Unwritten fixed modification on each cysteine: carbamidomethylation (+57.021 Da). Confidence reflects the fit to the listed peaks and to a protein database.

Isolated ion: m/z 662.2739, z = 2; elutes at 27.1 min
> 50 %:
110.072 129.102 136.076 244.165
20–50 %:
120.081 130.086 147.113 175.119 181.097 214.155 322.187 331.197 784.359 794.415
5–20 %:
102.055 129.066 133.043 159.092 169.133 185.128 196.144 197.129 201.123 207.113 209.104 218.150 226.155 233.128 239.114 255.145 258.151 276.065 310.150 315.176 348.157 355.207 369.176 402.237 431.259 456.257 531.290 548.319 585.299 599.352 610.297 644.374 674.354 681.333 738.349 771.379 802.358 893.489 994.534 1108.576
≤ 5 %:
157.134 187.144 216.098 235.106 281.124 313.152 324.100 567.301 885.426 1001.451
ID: YCDNWETHAK
ID confidence: 0.99
Mods: only the fixed ones | Formula: C57H78N16O19S | Intensity explained: 40% | Bonds covered: 8 of 9 | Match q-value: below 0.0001 | Measured neutral mass: 1322.533 Da | Residues the ladder does not order: Y1-C2
Peak annotations: y1 147.113; y2 218.150; y3 355.207; y4 456.257; y5 585.299; y6 771.379; y7 885.426; b2 324.100; y1-H2O 129.102; y1-NH3 130.086; y2-NH3 201.123; THA internal 310.150; immonium E 102.055; immonium H 110.072; immonium C(cam) 133.043; immonium Y 136.076; immonium W 159.092
Probable second peptide in the scan: SKNTVLATGGYGR, 2+, precursor 662.35. Ions: y1 175.119; y6 610.297; y7 681.333; y8 794.415; y9 893.489; y10 994.534; y11 1108.576

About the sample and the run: In terms of species, the sample is from Schistosoma mansoni. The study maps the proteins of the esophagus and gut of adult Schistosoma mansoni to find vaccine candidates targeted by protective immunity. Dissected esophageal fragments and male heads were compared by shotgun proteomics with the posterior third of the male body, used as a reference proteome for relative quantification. Recorded for this sample: material: male head; time: adult, 45 days after mouse infection; sex: male. The digest was prepared with trypsin.